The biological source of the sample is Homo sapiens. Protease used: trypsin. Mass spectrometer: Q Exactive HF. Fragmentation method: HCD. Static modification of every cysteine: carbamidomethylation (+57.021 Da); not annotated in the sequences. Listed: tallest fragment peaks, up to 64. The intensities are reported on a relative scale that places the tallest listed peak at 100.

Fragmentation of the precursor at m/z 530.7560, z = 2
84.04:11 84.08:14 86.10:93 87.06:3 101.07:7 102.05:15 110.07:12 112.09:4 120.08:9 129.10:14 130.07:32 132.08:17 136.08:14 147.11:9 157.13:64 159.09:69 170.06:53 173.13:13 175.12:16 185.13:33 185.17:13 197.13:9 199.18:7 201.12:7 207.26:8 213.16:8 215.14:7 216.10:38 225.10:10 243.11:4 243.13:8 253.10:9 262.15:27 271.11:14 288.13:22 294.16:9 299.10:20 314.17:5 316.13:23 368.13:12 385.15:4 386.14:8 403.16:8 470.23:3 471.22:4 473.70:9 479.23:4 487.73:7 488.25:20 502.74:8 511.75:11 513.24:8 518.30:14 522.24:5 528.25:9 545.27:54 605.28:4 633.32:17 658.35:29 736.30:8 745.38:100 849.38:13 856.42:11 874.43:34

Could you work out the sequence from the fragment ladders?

The neutral mass is 1059.497 Da for the 2+ precursor at m/z 530.7560.

Take water plus a proton (19.018) as the start and read the y series from the C-terminus:
y1 175.12: +156.10 = R
y2 262.15: +87.03 = S
y4 488.25: +226.10 = possibly E + P (order not shown)
y5 545.27: +57.02 = G
y6 658.35: +113.08 = L/I
y7 745.38: +87.03 = S
y8 874.43: +129.05 = E
From the last y ion to the whole peptide (MH+): 186.07 = W

b ladder from the N-terminus, baseline proton = 1.007:
b2 316.13: +315.12 = possibly E + W (order not shown)
b3 403.16: +87.03 = S

Together the steps give WESLG(226.10 Da)SR, with each open stretch written as its mass. Each L may be isoleucine.

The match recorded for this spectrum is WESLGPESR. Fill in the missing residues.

The gap of 226.10 is PE, calculated 226.095.
The whole peptide comes to 1059.499 Da, against 1059.497 measured.

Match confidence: confident, 99%
Ions assigned: imm. E-H2O (84.04), imm. L/I (86.10), imm. E (102.05), imm. R-NH3 (112.09), imm. W (159.09), internal-SL-CO (173.13), y1 (175.12), internal-SL (201.12), y2 (262.15), a2 (288.13), b2 (316.13), b3-H2O (385.15), b3 (403.16), y4-H2O (470.23), y4-NH3 (471.22), y4 (488.25), p-NH3^2 (522.24), y5-NH3 (528.25), y5 (545.27), y6 (658.35), y7 (745.38), y8-H2O (856.42), y8 (874.43)